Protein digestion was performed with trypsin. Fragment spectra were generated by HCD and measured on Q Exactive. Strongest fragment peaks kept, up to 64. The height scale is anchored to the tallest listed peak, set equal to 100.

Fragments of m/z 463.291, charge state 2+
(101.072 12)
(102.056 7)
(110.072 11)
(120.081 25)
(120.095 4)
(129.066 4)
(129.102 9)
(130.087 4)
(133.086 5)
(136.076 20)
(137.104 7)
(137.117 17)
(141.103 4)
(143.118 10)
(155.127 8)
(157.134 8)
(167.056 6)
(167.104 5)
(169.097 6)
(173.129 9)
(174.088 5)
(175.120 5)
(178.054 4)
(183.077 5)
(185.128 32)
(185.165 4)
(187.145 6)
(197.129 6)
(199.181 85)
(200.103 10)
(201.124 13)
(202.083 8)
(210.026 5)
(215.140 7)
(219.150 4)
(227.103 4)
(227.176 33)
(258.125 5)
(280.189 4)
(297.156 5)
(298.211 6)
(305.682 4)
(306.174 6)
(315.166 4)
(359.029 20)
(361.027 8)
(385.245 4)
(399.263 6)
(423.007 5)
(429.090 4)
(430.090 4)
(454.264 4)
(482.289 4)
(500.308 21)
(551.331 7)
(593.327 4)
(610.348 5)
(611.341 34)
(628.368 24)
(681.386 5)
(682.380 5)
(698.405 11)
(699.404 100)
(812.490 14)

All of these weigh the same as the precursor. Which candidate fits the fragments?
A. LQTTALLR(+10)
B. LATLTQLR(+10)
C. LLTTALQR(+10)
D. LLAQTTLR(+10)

Choice D, LLAQTTLR(+10). Matched ions (b and y): 4 for A, 6 for B, 5 for C and 8 for D.

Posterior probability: 99%
Peak annotations: y6 699.404, a2 199.181, b6-NH3 611.341, b2 227.176, y1 185.128, b6 628.368, y4 500.308, y7 812.490, Imm-Q 101.072, internal AQ 200.103, internal TL 215.140, internal TL-CO 187.145, b3 298.211, internal TL-H2O 197.129, y5-NH3++ 306.174, y3 399.263, y6-NH3 682.380, y5-H2O++ 305.682